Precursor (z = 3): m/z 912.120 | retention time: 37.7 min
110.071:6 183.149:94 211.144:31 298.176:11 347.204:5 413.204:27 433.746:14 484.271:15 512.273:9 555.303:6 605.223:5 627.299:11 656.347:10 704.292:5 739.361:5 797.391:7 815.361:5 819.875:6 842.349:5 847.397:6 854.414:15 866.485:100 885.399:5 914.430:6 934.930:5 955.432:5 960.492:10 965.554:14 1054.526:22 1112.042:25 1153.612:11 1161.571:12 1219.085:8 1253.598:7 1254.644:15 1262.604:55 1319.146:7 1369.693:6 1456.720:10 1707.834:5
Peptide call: PISDVDGMVIGGHSDTGMVPLTAHATR
Match probability: 0.99
Mods: none
Molecular formula: C115H188N34O39S2
Calculated monoisotopic mass: 2733.3214 Da
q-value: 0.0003
Organism: Cellulophaga lytica
Peptide ends: one end was not made by the enzyme
Assigned peaks: 866.485 y8; 183.149 a2; 1262.604 y25^2+; 211.144 b2; 413.204 b4; 1112.042 y22^2+; 1054.526 y21^2+; 854.414 y17^2+; 433.746 y8^2+; 965.554 y9; 1161.571 y23^2+; 298.176 b3; 1153.612 y11; 627.299 b6; 656.347 y6; 1456.720 y14; 960.492 y19^2+; 512.273 b5; 1219.085 y24^2+; 1253.598 y25-H2O^2+; 1319.146 y26^2+; 797.391 y15^2+; 819.875 b17^2+; 555.303 y5; 1369.693 y13; 914.430 b9; 110.071 immonium H; 885.399 b18^2+; 815.361 b8; 1707.834 y17; 934.930 b19^2+; 347.204 y3

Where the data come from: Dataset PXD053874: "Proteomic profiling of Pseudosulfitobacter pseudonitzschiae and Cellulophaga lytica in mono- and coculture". The study covers Cellulophaga lytica and Pseudosulfitobacter pseudonitzschiae. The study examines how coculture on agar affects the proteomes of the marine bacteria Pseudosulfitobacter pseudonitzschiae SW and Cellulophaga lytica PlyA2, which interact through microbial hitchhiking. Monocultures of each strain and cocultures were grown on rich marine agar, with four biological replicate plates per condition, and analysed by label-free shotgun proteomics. Conditions of this sample: material: cells from agar colonies; medium: RMAR agar (1.2% agar). Protease: trypsin. Mass spectrometer: Orbitrap Exploris 480. Fragmentation method: HCD.